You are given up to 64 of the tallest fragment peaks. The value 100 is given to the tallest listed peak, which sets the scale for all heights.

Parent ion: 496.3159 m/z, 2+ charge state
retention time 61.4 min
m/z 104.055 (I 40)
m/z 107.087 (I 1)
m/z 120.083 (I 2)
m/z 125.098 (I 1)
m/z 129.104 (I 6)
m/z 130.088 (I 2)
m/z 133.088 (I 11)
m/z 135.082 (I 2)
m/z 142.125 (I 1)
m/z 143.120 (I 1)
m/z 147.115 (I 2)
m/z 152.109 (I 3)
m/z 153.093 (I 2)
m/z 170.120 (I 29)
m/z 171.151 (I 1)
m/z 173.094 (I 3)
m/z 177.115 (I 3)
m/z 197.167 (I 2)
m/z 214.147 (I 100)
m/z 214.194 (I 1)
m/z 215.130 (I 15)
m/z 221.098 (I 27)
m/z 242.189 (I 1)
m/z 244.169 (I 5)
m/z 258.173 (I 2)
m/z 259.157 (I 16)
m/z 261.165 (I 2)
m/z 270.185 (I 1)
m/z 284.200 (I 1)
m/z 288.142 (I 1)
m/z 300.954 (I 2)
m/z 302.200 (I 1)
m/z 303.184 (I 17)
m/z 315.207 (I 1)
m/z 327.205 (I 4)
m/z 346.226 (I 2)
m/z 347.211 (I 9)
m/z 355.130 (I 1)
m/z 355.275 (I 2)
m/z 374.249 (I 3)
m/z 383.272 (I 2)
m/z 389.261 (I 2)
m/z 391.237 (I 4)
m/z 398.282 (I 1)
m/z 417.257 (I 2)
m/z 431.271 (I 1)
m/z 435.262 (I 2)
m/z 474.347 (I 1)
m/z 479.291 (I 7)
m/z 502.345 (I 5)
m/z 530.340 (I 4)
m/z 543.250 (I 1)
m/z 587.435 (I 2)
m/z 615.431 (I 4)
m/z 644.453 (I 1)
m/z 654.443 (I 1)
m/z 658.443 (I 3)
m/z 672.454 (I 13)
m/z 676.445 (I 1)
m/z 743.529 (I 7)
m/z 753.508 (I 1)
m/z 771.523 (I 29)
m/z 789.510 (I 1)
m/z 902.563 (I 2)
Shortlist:
1) KLFLLGVMA: 90%
Chemical formula: C48H82N10O10S
Calculated monoisotopic mass: 990.5936 Da
Matched intensity: 35%
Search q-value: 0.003
Measured neutral mass: 990.617 Da
Specificity: one end was not made by the enzyme
Order taken from the database: K1-L2
Assignments:
- imm M, 104.055
- b7, 771.523
- y2, 221.098
- b6, 672.454
- a7, 743.529
- b4, 502.345
- b5, 615.431
- int(LFL), 374.249
- b8, 902.563
- int(LLGV), 383.272
- imm F, 120.083
- a5, 587.435
- b3, 389.261
- int(FLLG), 431.271
- b7-H2O, 753.508
- int(LGV), 270.185
- int(GVM), 288.142
- b6-H2O, 654.443
- a6, 644.453
- b2, 242.189
- a2, 214.194
- int(LLG), 284.200
- a4, 474.347

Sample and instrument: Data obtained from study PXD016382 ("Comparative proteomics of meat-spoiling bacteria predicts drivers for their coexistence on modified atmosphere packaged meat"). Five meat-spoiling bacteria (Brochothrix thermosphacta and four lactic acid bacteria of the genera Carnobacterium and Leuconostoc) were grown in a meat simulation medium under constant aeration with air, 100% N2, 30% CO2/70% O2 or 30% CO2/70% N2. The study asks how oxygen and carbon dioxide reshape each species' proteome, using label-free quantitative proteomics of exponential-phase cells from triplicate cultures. The sample: material: bacterial cells; medium: meat simulation medium; time: exponential growth phase. Protein cleavage by trypsin. Fragmentation was carried out by HCD, with Q Exactive HF-X as the instrument.